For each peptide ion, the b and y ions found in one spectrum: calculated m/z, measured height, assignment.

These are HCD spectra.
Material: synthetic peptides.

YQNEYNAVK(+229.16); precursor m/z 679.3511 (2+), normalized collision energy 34
292.129	48	b2+
376.276	100	y1+
406.172	13	b3+
475.344	73	y2+
535.215	14	b4+
546.381	48	y3+
660.424	70	y4+
823.488	53	y5+
952.530	14	y6+
1066.573	34	y7+

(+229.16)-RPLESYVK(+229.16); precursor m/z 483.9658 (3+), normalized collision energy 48
193.639	7	b1++
242.166	3	b2++
298.708	4	b3++
363.229	24	b4++
376.276	100	y1+
386.271	26	b1+
406.745	26	b5++
475.344	57	y2+
483.324	2	b2+
488.277	10	b6++
537.811	2	b7++
596.408	3	b3+
638.407	10	y3+
725.440	19	y4+
812.483	9	b5+
854.482	4	y5+
967.566	1	y6+
975.546	5	b6+
1064.619	2	y7+

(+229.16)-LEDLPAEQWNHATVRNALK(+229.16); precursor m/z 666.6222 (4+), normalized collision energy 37
343.254	25	b1+
376.276	61	y1+
489.360	9	y2+
515.832	19	y7++
551.351	44	y8++
587.324	97	b3+
619.880	55	y9++
655.360	14	y15+++
674.440	27	y4+
676.902	69	y10++
700.408	100	b4+
769.941	50	y11++
797.461	14	b5+
833.971	19	y12++
868.498	23	b6+
898.492	23	y13++
934.010	12	y14++
982.537	11	y15++
997.540	19	b7+
1125.599	14	b8+